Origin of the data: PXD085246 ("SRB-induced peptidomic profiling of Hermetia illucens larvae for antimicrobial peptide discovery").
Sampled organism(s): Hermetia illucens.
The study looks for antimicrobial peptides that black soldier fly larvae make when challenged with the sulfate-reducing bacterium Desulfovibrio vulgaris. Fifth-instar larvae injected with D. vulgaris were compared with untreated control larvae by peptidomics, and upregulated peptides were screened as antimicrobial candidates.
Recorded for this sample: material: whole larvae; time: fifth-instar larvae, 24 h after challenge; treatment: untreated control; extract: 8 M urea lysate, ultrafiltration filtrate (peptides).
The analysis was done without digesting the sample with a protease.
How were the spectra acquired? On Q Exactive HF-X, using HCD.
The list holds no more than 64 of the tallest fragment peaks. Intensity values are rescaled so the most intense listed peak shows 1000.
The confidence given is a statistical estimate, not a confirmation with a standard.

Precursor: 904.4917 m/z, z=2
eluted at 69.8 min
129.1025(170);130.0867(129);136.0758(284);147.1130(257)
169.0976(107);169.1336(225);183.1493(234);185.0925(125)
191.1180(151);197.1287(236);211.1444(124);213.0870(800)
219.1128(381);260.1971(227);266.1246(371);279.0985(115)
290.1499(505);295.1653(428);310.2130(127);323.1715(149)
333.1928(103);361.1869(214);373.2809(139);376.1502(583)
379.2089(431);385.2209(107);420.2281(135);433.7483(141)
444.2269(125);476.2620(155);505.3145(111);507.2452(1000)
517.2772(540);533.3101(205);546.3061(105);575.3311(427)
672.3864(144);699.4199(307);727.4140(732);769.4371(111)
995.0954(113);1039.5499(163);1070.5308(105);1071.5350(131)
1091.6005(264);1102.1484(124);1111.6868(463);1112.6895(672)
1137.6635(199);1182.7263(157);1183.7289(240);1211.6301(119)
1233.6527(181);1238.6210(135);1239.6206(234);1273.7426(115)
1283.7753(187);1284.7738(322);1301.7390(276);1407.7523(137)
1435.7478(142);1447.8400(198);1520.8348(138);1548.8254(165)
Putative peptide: GAHLPVPPPPQPIPDYI
Reliability: confident
PTMs: none; Monoisotopic mass: 1806.9669 Da; Explained intensity: 40%; Backbone bonds with an ion: 10 of 16; Order not fixed by the main ion series: G1-H3, P10-Q11, P12-I13, P14-D15, Y16-I17
Fragment assignments:
129.1025(170) = ?;130.0867(129) = ?;136.0758(284) = Imm-Y;147.1130(257) = ?
169.0976(107) = ?;169.1336(225) = ?;183.1493(234) = ?;185.0925(125) = ?
191.1180(151) = ?;197.1287(236) = ?;211.1444(124) = ?;213.0870(800) = ?
219.1128(381) = ?;260.1971(227) = ?;266.1246(371) = b3;279.0985(115) = ?
290.1499(505) = ?;295.1653(428) = y2;310.2130(127) = int. LPV;323.1715(149) = int. PPQ
333.1928(103) = ?;361.1869(214) = ?;373.2809(139) = ?;376.1502(583) = int. PDY
379.2089(431) = b4;385.2209(107) = b8^2;420.2281(135) = ?;433.7483(141) = b9^2
444.2269(125) = ?;476.2620(155) = b5;505.3145(111) = ?;507.2452(1000) = y4
517.2772(540) = int. PPPPQ;533.3101(205) = int. PPQPI;546.3061(105) = b11^2;575.3311(427) = b6
672.3864(144) = b7;699.4199(307) = ?;727.4140(732) = ?;769.4371(111) = b8
995.0954(113) = ?;1039.5499(163) = y9;1070.5308(105) = ?;1071.5350(131) = ?
1091.6005(264) = b11;1102.1484(124) = ?;1111.6868(463) = ?;1112.6895(672) = ?
1137.6635(199) = ?;1182.7263(157) = ?;1183.7289(240) = ?;1211.6301(119) = ?
1233.6527(181) = y11;1238.6210(135) = ?;1239.6206(234) = ?;1273.7426(115) = a13
1283.7753(187) = ?;1284.7738(322) = ?;1301.7390(276) = b13;1407.7523(137) = ?
1435.7478(142) = ?;1447.8400(198) = ?;1520.8348(138) = ?;1548.8254(165) = ?